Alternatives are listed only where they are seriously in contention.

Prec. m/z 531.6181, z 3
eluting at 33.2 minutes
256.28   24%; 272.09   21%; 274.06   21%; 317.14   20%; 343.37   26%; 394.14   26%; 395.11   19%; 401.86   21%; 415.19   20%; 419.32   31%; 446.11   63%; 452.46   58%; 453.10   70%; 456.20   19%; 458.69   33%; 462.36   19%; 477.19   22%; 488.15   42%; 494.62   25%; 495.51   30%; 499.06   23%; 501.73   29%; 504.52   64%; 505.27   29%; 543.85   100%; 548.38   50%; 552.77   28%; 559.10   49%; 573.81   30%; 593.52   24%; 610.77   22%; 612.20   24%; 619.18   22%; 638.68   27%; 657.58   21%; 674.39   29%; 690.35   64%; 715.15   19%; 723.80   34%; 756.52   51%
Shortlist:
#1 [+57.0215]-KSEIGIAM[+15.9949]GSGTAVAK (confidence 0.40)
#2 KSE[+57.0215]IGIAM[+15.9949]GSGTAVAK (confidence 0.05)
#3 none of these (confidence 0.55)
The doubt is over which residue is modified.
Precursor neutral mass: 1591.832 Da
Assigned peaks for the first candidate: 317.14 = y3 +VAK | 690.35 = y8 | 419.32 = y9++ +M[+15.9949] | 343.37 = b6++ | 756.52 = b7 +A | 452.46 = b8++ +M[+15.9949] | 552.77 = b11++ +GSG | 638.68 = b13++ +TA | 723.80 = b15++ +VA

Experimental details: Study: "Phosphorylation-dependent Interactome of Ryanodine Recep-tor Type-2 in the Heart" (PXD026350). The sample derives from Mus musculus. Recorded for this sample: material: heart ventricle lysate. The protease used was trypsin. Peptides were fragmented with CID and the spectra were recorded on LTQ Orbitrap Discovery. MS2 resolution: low (0.5 m/z tolerance).